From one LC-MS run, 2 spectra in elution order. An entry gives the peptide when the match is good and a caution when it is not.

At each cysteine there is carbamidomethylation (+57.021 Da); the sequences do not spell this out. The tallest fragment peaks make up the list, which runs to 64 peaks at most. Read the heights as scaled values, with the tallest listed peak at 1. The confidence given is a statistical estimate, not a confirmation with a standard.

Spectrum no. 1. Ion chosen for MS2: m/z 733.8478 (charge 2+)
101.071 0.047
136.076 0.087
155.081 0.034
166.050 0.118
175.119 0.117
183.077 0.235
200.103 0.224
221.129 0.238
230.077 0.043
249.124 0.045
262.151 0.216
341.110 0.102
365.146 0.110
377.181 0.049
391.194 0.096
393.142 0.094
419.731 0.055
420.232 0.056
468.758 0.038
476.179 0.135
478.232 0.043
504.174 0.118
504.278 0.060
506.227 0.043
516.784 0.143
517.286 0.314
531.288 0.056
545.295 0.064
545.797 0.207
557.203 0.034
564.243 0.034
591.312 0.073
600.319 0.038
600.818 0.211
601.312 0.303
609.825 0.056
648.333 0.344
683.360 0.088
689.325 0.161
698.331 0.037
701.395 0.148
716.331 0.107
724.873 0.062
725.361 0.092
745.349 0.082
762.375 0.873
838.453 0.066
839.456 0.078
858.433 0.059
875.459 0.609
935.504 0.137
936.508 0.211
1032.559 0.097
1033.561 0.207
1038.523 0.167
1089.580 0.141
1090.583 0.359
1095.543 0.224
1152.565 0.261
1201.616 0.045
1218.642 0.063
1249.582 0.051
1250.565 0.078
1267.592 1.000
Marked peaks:
175.119: y1 +R
262.151: y2 +S
391.194: y3 +E
504.278: y4 +I
591.312: y5 +S
648.333: y6 +G
762.375: y7 +N
875.459: y8 +I
1038.523: y9 +Y
1095.543: y10 +G
1152.565: y11 +G
1267.592: y12 +N(deam)
698.331: y13^2 +Q
200.103: b2 +AQ
745.349: y7-17
858.433: y8-17
1249.582: y12-18
1250.565: y12-17
689.325: y13-18^2
183.077: b2-17
230.077: internal N(deam)GG
393.142: internal N(deam)GGY
101.071: imm(Q)
136.076: imm(Y)
Putative peptide: AQN(deam)GGYINGSIESR
Confidence: 0.99
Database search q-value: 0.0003

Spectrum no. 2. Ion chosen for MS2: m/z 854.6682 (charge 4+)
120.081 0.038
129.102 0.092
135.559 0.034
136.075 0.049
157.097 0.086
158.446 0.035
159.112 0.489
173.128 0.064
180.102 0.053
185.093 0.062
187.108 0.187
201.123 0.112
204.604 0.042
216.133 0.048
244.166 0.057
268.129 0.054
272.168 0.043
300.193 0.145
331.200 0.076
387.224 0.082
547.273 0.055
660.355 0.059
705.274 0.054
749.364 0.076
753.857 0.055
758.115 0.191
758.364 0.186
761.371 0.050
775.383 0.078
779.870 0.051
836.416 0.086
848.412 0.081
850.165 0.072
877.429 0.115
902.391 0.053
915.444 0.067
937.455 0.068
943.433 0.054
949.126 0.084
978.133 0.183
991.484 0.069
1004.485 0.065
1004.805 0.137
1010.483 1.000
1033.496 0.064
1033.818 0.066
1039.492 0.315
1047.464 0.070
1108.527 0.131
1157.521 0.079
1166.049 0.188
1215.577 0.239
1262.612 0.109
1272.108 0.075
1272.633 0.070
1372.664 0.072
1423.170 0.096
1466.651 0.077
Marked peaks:
244.166: y2 +PK
331.200: y3 +S
547.273: y5 +SE
660.355: y6 +I
775.383: y7 +D
937.455: y16^2
1108.527: y19^2 +DQV
1166.049: y20^2 +D
1215.577: y21^2 +V
1272.108: y22^2 +L
848.412: y22^3
877.429: y23^3 +S
1372.664: y24^2 +N
915.444: y24^3
1423.170: y25^2 +T
949.126: y25^3
978.133: y26^3 +S
1010.483: y27^3 +P
1039.492: y28^3 +S
779.870: y28^4
187.108: b2 +SV
300.193: b3 +L
387.224: b4 +S
129.102: y1-18
157.097: y3-18^2
758.364: y7-17
1157.521: y20-17^2
159.112: a2
850.165: precursor-18^4
173.128: internal LS-28
185.093: internal SP
201.123: internal LS
Putative peptide: SVLSPSTNSLVDDQVRNENN(deam)EVNKDISESPK
Confidence: 0.25
Runners-up: SVLSPSTNSLVDDQVRN(deam)ENNEVNKDISESPK (0.25); SVLSPSTNSLVDDQVRNEN(deam)NEVNKDISESPK (0.25); SVLSPSTNSLVDDQVRNENNEVN(deam)KDISESPK (0.20)

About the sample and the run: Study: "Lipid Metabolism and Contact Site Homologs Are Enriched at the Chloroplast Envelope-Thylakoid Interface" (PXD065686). The sample comes from Lathyrus oleraceus. Conditions of this sample: material: chloroplast membrane fraction; extract: sucrose gradient membrane fraction, in-gel tryptic digest. Proteins were cut into peptides with trypsin. The peptides were measured on Orbitrap Eclipse.